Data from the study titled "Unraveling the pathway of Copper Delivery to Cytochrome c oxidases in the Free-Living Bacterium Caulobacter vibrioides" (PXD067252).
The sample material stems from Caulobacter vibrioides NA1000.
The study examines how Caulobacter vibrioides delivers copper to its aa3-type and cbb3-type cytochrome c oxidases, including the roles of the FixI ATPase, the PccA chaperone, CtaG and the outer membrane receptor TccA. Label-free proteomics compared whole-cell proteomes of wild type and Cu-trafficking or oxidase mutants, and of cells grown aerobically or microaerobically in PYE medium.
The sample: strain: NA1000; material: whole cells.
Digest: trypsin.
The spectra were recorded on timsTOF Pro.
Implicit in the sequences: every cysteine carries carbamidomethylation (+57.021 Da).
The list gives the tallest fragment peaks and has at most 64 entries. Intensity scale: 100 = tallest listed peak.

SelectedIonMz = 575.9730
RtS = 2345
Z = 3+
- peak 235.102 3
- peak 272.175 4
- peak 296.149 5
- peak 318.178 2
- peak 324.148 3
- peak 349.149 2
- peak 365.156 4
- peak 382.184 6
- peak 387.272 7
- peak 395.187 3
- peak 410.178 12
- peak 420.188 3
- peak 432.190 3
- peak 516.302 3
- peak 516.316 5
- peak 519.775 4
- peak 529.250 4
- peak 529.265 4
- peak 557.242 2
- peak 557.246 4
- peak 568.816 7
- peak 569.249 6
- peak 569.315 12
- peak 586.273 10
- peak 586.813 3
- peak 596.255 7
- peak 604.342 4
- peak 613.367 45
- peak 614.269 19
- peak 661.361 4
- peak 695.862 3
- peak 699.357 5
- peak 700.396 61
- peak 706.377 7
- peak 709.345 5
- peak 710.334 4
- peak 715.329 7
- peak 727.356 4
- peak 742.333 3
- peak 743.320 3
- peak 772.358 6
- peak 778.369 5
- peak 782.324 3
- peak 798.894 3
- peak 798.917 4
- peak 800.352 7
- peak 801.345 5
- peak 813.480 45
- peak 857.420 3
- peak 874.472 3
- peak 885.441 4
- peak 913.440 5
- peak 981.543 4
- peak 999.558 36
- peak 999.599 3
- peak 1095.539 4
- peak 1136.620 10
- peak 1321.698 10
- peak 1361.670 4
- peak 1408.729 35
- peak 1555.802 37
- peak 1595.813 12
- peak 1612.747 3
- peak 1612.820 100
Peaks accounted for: 387.27 y3; 516.32 y4; 613.37 y5; 700.40 y6; 813.48 y7; 999.56 y8; 1136.62 y9; 568.82 y9++; 604.34 y10++; 1321.70 y11; 661.36 y11++; 1408.73 y12; 1555.80 y13; 1612.82 y14; 318.18 b3; 727.36 b7; 913.44 b8; 981.54 y8-H2O; 695.86 y12-H2O++; 1595.81 y14-NH3; 709.35 b7-H2O; 710.33 b7-NH3; 1095.54 b10-H2O; 699.36 a7; 885.44 a8; 296.15 HW-CO internal; 324.15 HW internal; 349.15 FSN internal; 410.18 SNAH internal; 420.19 FSNA internal
Sequences that fit:
1. LGFSNAHWISPELVR (confidence 0.99)
Chemical formula: C80H120N22O21; Mass error: -1.5 ppm; Explained intensity: 74%; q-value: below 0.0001